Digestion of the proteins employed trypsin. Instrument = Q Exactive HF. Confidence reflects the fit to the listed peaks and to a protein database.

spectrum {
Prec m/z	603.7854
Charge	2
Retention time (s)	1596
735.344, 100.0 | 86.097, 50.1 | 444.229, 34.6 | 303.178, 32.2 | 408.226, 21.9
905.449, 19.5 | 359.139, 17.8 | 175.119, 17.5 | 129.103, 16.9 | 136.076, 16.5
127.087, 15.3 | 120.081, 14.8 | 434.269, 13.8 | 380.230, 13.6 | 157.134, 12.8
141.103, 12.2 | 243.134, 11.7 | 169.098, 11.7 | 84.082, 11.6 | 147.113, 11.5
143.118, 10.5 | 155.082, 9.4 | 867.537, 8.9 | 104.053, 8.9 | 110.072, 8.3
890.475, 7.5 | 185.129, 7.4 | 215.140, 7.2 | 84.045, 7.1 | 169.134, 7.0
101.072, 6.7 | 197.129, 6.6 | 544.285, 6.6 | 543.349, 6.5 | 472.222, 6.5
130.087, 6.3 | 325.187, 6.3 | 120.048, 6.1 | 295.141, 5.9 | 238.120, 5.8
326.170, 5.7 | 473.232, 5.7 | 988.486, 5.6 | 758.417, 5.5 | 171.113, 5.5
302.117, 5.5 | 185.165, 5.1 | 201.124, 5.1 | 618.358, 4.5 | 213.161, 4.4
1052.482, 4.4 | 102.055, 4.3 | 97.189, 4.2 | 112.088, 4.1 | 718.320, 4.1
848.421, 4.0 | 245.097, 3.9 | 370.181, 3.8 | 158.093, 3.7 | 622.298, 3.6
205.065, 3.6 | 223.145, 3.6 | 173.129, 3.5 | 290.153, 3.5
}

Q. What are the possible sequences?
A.
#1 GPM(ox)GIP(ox)GFDGAR (90%)

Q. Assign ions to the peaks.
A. 175.119 [y1]; 303.178 [y3]; 622.298 [y6]; 735.344 [y7]; 848.421 [y8]; 905.449 [y9]; 1052.482 [y10]; 155.082 [b2]; 302.117 [b3]; 359.139 [b4]; 472.222 [b5]; 158.093 [y1-NH3]; 718.320 [y7-NH3]; 988.486 [y10-CH4SO]; 238.120 [b3-CH4SO]; 295.141 [b4-CH4SO]; 408.226 [b5-CH4SO]; 127.087 [a2]; 444.229 [a5]; 143.118 [int(GI-CO)]; 171.113 [int(GI)]; 205.065 [int(M(ox)G)]; 245.097 [int(PM(ox))]; 86.097 [imm(L/I)]; 104.053 [imm(M)]; 112.088 [imm(R-NH3)]; 120.081 [imm(F)]

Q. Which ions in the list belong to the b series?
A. b2, b3, b4 and b5.

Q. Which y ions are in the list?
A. y1, y3, y6, y7, y8, y9 and y10.

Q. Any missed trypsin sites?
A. Missed sites: 0.

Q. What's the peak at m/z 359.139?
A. The identity of the m/z 359.139 peak is b4: the first 4 residues (GPMG), charge 1+.